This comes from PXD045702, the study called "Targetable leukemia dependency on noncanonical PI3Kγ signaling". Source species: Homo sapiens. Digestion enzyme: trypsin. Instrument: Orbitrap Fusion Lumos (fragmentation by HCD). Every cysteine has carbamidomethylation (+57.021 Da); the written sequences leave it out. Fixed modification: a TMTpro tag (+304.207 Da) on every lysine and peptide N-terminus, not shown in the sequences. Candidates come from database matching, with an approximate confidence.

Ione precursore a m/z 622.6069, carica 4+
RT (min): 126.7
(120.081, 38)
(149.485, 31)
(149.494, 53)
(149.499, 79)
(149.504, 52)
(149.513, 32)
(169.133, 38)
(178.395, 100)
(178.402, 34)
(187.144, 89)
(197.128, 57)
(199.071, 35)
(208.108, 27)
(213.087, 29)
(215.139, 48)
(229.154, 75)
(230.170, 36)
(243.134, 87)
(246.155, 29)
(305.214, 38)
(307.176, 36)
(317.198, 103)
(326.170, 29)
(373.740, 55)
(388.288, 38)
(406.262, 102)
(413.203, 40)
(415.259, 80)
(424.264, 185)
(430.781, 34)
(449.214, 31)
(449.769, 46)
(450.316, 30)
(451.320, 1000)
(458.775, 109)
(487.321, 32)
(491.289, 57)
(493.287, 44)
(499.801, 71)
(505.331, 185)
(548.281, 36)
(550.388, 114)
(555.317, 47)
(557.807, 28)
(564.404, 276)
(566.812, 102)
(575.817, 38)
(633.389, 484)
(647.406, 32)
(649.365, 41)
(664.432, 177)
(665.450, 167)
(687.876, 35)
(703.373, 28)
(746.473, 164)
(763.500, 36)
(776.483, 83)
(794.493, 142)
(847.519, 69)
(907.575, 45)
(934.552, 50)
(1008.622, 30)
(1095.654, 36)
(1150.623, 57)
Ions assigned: 451.320 = y1, 564.404 = y2, 665.450 = y3, 794.493 = y4, 907.575 = y5, 1008.622 = y6, 1095.654 = y7, 406.262 = b1, 505.331 = b2, 633.389 = b3, 746.473 = b4, 847.519 = b5, 934.552 = b6, 1150.623 = b8, 776.483 = y4-H2O, 487.321 = b2-H2O, 187.144 = LT-CO internal, 197.128 = LT-H2O internal, 215.139 = LT internal, 243.134 = EL internal, 305.214 = intact tag
Match: TVQLTSSELESTLETLK - 99%
Molecular formula: C96[13C]14H189N21[15N]4O38 | Precursor mass error: +0.3 ppm | Observed mass: 2486.398 Da